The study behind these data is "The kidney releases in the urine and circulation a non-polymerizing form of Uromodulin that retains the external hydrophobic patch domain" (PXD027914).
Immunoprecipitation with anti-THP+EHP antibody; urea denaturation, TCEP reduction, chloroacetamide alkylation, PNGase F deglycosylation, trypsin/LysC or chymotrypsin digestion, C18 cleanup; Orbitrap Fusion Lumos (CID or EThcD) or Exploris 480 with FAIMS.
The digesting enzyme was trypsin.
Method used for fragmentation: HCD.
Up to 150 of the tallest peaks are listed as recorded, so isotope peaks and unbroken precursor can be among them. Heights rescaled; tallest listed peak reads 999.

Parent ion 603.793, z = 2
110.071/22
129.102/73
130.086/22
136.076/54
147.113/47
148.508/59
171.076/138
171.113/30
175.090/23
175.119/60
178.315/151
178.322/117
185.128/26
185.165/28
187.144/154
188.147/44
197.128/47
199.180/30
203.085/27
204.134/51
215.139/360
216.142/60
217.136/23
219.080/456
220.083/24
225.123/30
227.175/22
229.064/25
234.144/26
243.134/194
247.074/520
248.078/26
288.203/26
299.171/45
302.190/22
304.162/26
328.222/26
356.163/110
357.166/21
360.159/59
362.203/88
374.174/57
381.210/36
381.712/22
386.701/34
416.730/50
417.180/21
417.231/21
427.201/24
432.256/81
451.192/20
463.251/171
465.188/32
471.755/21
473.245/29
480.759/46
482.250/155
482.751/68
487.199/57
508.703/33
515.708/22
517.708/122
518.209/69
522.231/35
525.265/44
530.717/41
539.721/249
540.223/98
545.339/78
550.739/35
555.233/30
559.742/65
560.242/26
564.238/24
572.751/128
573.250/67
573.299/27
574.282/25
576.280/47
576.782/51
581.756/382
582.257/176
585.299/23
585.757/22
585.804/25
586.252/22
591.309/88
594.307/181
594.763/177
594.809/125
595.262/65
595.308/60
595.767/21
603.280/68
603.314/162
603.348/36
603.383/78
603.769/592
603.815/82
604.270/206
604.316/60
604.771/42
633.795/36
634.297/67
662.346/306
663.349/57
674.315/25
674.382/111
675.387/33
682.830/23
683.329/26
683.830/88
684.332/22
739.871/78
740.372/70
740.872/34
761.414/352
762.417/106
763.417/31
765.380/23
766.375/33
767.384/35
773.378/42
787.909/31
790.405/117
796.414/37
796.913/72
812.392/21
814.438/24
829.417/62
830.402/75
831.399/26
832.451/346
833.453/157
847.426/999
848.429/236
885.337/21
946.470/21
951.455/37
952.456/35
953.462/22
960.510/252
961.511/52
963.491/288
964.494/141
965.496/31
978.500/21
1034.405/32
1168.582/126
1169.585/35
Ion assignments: y1 +K 147.113, y2 +G 204.134, y4 +GT 362.203, y5 +T 463.251, y6 +Q 591.309, y7 +A 662.346, y8 +Q 790.405, y9 +G 847.426, y10 +I 960.510, y10(2+) 480.759, b2 +DM 247.074, b3 +I 360.159, b4 +G 417.180, y1-18 129.102, y1-17 130.086, y6-18 573.299, y6-17 574.282, y8-17 773.378, y8-18(2+) 386.701, y9-18 829.417, y9-17 830.402, y10-18(2+) 471.755, b2-18 229.064, a2 219.080, IGQ internal 299.171, a2 13C 220.083, b2 13C 248.078, y7 13C 663.349, y9-17 13C 831.399, y9 13C 848.429, y10 13C 961.511
Peptide candidates:
- DMIGQAQTGTGK, 0.99
Mods: none
Calculated monoisotopic mass: 1205.5710 Da
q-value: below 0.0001
Order taken from the database: D1-M2, G9-T10
Probably co-isolated: ELMASEIKER, charge 2, m/z 603.31; its peaks: y1 175.119, b2 243.134, y2 304.162, b3 374.174, y3 432.256, y4 545.339, y5 674.382, y6 761.414, y7 832.451, y8 963.491